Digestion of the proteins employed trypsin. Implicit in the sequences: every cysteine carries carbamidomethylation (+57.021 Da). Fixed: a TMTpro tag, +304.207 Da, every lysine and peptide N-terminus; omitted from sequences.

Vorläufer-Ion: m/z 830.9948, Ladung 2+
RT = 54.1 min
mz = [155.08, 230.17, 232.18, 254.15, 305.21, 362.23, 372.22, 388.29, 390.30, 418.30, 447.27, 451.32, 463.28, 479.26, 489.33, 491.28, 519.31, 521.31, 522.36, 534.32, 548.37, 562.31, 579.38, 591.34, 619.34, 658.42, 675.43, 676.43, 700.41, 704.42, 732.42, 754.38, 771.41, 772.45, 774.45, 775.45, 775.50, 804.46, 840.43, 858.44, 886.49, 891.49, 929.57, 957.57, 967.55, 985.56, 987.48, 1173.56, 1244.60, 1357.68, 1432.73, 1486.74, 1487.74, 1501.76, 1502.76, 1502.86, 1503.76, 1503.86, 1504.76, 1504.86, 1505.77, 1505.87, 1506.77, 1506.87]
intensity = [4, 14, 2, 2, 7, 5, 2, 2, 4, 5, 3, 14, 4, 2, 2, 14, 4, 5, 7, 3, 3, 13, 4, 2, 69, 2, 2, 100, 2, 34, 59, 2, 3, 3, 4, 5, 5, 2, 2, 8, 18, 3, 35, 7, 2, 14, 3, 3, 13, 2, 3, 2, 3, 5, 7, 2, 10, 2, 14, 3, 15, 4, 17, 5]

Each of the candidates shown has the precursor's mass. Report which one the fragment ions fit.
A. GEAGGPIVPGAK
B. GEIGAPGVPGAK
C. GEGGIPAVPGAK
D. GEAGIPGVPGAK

Best fit: D
The b and y ions that match come to 11 for A, 11 for B, 9 for C and 13 for D.

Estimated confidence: very strong
Explained peaks: {"155.08": "int. PG", "254.15": "int. PGV", "305.21": "intact tag", "362.23": "b1", "451.32": "y1", "463.28": "a2", "479.26": "int. PGVPGA", "491.28": "b2", "522.36": "y2", "534.32": "a3", "562.31": "b3", "579.38": "y3", "591.34": "a4", "619.34": "b4", "658.42": "y4-18", "676.43": "y4", "704.42": "a5", "732.42": "b5", "775.50": "y5", "886.49": "b7", "929.57": "y7", "957.57": "a8", "967.55": "b8-18", "985.56": "b8"}